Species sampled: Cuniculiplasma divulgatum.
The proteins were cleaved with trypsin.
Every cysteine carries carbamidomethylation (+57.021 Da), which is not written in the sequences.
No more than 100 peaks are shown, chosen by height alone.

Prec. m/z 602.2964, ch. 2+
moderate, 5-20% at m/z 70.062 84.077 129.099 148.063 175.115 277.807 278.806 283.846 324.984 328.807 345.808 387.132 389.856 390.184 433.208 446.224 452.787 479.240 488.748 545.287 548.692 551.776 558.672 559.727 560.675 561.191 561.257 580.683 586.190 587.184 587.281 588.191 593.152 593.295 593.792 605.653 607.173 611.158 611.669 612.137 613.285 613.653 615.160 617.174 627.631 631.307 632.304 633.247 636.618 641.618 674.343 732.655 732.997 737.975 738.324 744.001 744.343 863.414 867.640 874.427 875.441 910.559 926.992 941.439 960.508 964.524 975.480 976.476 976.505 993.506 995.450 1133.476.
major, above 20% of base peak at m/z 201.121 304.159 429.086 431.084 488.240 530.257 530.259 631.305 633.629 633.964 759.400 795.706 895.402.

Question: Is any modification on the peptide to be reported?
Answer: None.

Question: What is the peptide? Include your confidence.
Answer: DLTDKTPEER
How sure: very strong

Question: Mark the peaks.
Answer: 304.159 y2 +ER; 433.208 y3 +E; 530.257 y4 +P; 631.305 y5 +T; 759.400 y6 +K; 874.427 y7 +D; 975.480 y8 +T; 488.240 y8(2+); 479.240 y8-18(2+); 201.121 a2; 593.295 precursor-18(2+); 446.224 internal TDKT; 593.792 precursor-18(2+) 13C; 632.304 y5 13C; 976.476 y8 13C

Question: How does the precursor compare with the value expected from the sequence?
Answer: The computed m/z is 602.2962; the error is therefore +0.3 ppm.